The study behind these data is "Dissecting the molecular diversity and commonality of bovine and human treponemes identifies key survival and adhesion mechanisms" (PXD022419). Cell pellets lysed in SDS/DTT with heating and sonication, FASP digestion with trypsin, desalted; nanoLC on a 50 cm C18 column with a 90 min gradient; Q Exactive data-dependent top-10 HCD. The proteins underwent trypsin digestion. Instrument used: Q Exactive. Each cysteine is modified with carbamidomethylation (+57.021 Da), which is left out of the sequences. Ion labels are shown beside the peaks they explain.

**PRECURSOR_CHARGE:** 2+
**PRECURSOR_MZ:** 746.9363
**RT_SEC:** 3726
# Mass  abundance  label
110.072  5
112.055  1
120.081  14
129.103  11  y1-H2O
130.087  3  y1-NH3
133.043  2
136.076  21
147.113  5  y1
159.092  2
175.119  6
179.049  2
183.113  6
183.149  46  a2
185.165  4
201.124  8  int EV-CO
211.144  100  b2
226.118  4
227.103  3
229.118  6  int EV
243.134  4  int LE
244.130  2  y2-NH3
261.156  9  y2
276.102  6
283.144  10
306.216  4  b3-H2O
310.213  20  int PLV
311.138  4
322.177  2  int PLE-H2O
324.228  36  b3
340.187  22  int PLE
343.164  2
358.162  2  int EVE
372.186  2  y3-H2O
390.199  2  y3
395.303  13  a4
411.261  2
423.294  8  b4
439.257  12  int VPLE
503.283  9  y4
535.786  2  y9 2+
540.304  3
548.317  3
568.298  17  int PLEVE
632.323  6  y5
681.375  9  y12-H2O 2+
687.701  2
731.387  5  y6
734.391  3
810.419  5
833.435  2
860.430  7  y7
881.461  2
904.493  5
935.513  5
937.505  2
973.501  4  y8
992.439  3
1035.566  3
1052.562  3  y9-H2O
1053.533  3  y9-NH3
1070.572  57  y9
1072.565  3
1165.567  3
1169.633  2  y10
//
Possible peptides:
1. LPLVPLEVELENK	0.99
PTMs: none
Monoisotopic mass: 1491.8548 Da
Explained intensity: 76%
Protein: Polyribonucleotide nucleotidyltransferase (pnp, S6A3D1)
Neutral mass: 1491.858 Da